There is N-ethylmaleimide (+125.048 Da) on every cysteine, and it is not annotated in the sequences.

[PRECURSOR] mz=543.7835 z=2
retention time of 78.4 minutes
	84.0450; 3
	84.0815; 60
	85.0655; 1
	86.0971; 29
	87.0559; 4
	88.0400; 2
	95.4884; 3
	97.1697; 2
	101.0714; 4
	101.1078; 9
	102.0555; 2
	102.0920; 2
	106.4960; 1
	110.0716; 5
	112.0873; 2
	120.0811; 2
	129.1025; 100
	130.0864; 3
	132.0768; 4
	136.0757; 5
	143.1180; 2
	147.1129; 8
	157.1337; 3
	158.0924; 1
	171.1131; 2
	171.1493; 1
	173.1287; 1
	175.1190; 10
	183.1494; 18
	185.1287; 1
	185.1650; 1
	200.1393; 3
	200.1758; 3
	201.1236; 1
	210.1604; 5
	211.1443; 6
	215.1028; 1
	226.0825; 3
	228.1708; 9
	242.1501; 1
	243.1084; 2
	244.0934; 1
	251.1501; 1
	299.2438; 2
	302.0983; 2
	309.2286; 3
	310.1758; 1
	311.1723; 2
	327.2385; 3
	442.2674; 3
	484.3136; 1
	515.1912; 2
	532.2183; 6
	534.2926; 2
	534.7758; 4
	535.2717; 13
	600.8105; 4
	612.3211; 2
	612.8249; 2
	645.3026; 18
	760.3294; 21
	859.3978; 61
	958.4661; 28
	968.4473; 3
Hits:
  KVVDICER (0.99)
Mods: only the fixed ones
Elemental formula: C46H79N13O15S
Intensity explained: 60%
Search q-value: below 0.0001
Taxon: Drosophila melanogaster
Observed mass: 1085.552 Da
Order not shown by the fragments: C6-E7
Peak identities: 175.1190: y1, 532.2183: y3, 645.3026: y4, 760.3294: y5, 859.3978: y6, 958.4661: y7, 228.1708: b2, 327.2385: b3, 442.2674: b4, 158.0924: y1-17, 515.1912: y3-17, 210.1604: b2-18, 211.1443: b2-17, 309.2286: b3-18, 101.1078: a1, 200.1758: a2, 299.2438: a3, 534.7758: p-18^2, 535.2717: p-17^2, 215.1028: int. VD, 84.0450: Imm-E-18, 84.0815: Imm-K-17, 86.0971: Imm-L/I, 88.0400: Imm-D, 102.0555: Imm-E, 112.0873: Imm-R-17

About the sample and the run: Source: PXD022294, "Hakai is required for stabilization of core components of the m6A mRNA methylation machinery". Species sampled: Drosophila melanogaster. Digest: trypsin. Instrument and fragmentation method: Q Exactive Plus, HCD.